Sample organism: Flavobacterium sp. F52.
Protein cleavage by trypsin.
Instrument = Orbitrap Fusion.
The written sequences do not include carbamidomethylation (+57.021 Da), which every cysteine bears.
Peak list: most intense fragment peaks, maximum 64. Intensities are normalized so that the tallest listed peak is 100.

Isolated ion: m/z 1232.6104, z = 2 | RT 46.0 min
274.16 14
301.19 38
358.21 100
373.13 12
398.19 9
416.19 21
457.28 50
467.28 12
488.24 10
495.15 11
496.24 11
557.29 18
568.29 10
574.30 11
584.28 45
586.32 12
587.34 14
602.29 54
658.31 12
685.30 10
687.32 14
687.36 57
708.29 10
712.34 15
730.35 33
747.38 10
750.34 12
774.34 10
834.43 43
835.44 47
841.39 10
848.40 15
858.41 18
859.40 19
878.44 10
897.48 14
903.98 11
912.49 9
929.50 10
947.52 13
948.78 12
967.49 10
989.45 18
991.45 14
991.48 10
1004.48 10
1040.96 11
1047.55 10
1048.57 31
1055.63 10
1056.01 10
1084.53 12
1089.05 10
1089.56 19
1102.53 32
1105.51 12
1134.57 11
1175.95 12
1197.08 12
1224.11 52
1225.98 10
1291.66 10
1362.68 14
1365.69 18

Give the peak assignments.
y3	301.19
y4	358.21
b3-18	398.19
b3	416.19
y5	457.28
a5	574.30
b5-18	584.28
y6	586.32
b5	602.29
y7	687.36
b6-18	712.34
b6	730.35
y8	834.43
b7-17	841.39
b7	858.41
y9-18	929.50
y9	947.52
b8	989.45
y10	1048.57
b9-18	1084.53
y21^2	1089.05
b9	1102.53
precursor-17^2	1224.11
y13	1291.66
y14	1362.68

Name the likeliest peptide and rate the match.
{"WTQSVQQMIADGATLFTEVGPGK": "high"}

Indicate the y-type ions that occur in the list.
y3, y4, y5, y6, y7, y8, y9, y10, y13, y14 and y21.

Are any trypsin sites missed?
No, none.

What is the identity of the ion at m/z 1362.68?
Assignment for m/z 1362.68: y14, i.e. the last 14 residues (ADGATLFTEVGPGK), charge 1+.

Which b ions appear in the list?
b3, b5, b6, b7, b8 and b9.